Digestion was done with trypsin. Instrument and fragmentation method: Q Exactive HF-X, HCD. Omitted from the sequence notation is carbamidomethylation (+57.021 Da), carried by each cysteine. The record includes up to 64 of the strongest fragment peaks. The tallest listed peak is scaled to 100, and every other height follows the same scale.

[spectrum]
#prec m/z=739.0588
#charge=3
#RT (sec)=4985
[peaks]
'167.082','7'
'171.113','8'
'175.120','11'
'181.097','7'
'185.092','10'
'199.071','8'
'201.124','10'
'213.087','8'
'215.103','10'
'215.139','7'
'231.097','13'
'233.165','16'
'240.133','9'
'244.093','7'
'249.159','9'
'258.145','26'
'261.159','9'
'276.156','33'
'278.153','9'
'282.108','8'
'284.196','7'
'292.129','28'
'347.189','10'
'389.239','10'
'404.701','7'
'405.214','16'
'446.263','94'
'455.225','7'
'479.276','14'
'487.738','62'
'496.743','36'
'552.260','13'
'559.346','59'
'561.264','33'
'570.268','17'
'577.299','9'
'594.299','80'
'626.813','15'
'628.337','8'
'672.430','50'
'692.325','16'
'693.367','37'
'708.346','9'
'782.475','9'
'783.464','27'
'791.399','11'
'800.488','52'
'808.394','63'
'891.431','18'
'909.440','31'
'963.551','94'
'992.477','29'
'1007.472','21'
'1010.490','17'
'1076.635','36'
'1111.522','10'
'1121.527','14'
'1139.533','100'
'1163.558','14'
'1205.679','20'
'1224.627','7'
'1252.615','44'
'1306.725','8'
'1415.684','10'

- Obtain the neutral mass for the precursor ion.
  Applying (m/z − 1.00728) × 3 yields 2214.155 Da.

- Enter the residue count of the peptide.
  Residues: 20.

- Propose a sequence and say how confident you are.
  RGPPADVDTTELYQILGIEK (prob. 99%)

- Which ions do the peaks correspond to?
  276.156 y2, 389.239 y3, 446.263 y4, 559.346 y5, 672.430 y6, 800.488 y7, 963.551 y8, 1076.635 y9, 1205.679 y10, 1306.725 y11, 479.276 b5, 594.299 b6, 693.367 b7, 347.189 b7^2, 808.394 b8, 404.701 b8^2, 909.440 b9, 455.225 b9^2, 1010.490 b10, 1139.533 b11, 570.268 b11^2, 1252.615 b12, 626.813 b12^2, 1415.684 b13, 708.346 b13^2, 258.145 y2-H2O, 782.475 y7-H2O, 783.464 y7-NH3, 891.431 b9-H2O, 992.477 b10-H2O, 496.743 b10-H2O^2, 1121.527 b11-H2O, 561.264 b11-H2O^2, 1224.627 a12, 171.113 internal LG, 213.087 internal TE-H2O, 215.103 internal DV, 231.097 internal TE, 284.196 internal ILG, 292.129 internal YQ, 405.214 internal LYQ

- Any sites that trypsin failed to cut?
  1 missed, following R1.